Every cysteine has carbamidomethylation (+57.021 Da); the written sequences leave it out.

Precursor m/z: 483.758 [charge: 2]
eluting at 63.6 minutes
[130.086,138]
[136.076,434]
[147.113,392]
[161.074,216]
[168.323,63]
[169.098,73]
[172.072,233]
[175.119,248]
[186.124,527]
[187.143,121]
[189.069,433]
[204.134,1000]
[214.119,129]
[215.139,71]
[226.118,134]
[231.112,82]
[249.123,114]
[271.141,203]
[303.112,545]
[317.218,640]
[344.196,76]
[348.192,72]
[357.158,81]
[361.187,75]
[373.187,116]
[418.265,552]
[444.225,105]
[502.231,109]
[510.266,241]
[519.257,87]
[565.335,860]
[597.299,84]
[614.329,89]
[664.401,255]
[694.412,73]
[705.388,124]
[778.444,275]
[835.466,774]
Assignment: MGNVFTIGK
Estimated confidence: 99%
Molecular formula: C43H71N11O12S | Monoisotopic mass: 965.5004 Da | Intensity explained: 78% | Cleavages seen: 8 of 8 | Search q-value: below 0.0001 | Observed mass: 965.501 Da | Residues the ladder does not order: none
Fragment annotation:
[130.086,138] = y1-NH3
[136.076,434] = ?
[147.113,392] = y1
[161.074,216] = a2
[168.323,63] = ?
[169.098,73] = ?
[172.072,233] = int(GN)
[175.119,248] = ?
[186.124,527] = y2-H2O
[187.143,121] = int(TI-CO)
[189.069,433] = b2
[204.134,1000] = y2
[214.119,129] = int(NV)
[215.139,71] = int(TI)
[226.118,134] = ?
[231.112,82] = int(FT-H2O)
[249.123,114] = int(FT)
[271.141,203] = int(GNV)
[303.112,545] = b3
[317.218,640] = y3
[344.196,76] = ?
[348.192,72] = int(VFT)
[357.158,81] = ?
[361.187,75] = int(NVF)
[373.187,116] = ?
[418.265,552] = y4
[444.225,105] = ?
[502.231,109] = ?
[510.266,241] = ?
[519.257,87] = ?
[565.335,860] = y5
[597.299,84] = ?
[614.329,89] = ?
[664.401,255] = y6
[694.412,73] = ?
[705.388,124] = ?
[778.444,275] = y7
[835.466,774] = y8

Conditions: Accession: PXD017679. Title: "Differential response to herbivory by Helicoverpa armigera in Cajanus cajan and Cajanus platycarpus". Source organism: Cajanus cajan. The sample was digested using trypsin. Spectrometer: Q Exactive HF.